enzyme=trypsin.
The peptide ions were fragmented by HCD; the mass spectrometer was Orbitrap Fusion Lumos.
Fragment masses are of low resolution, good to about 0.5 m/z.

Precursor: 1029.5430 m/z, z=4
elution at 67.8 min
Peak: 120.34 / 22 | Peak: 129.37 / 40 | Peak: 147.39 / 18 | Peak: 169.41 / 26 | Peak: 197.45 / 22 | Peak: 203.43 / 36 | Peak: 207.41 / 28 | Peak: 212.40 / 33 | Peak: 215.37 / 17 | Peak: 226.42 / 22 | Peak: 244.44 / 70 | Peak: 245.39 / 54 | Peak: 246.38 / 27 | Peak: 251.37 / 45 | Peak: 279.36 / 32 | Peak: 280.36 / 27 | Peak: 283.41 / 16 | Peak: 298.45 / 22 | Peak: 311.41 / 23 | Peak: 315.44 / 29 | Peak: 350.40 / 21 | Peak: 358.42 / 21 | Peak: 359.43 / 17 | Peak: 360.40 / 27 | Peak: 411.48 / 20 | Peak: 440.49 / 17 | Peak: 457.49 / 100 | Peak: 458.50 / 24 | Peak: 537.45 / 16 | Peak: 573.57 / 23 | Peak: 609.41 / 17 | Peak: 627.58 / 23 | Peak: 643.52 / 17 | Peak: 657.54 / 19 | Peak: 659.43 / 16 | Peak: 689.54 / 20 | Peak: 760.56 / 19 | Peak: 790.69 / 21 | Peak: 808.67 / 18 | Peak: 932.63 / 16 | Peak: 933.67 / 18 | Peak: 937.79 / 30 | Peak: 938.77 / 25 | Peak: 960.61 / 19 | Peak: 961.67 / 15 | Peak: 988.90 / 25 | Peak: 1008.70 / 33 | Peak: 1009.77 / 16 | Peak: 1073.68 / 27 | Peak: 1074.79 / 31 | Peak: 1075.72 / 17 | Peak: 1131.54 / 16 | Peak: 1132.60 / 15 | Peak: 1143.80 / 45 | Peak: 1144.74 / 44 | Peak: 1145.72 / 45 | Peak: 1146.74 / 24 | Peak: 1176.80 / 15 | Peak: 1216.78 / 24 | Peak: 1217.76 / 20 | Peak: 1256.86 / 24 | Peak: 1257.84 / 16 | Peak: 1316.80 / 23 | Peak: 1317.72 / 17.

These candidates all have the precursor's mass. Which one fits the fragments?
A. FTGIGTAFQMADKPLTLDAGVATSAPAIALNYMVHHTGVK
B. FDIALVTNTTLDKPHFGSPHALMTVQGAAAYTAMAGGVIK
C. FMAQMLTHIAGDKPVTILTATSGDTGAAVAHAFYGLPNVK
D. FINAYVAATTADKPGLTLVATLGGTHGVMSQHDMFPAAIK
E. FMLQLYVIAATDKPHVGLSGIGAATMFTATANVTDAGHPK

C, that is, FMAQMLTHIAGDKPVTILTATSGDTGAAVAHAFYGLPNVK. Count the b and y ions that match: 5 for A, 6 for B, 25 for C, 6 for D and 8 for E.

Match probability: 90%
Peak labels: y1 147.39 | y2 246.38 | y3 360.40 | y4 457.49 | y6 627.58 | y7 790.69 | y8 937.79 | y9 1008.70 | y10 1145.72 | y11 1216.78 | y16²⁺ 808.67 | y20²⁺ 988.90 | y22²⁺ 1074.79 | y23²⁺ 1131.54 | b2 279.36 | b3 350.40 | b5 609.41 | b8 960.61 | b9 1073.68 | b9²⁺ 537.45 | b12 1316.80 | a2 251.37 | a8 932.63 | F immonium 120.34 | y4 13C 458.50 | y9 13C 1009.77 | y10 13C 1146.74 | y11 13C 1217.76 | b12 13C 1317.72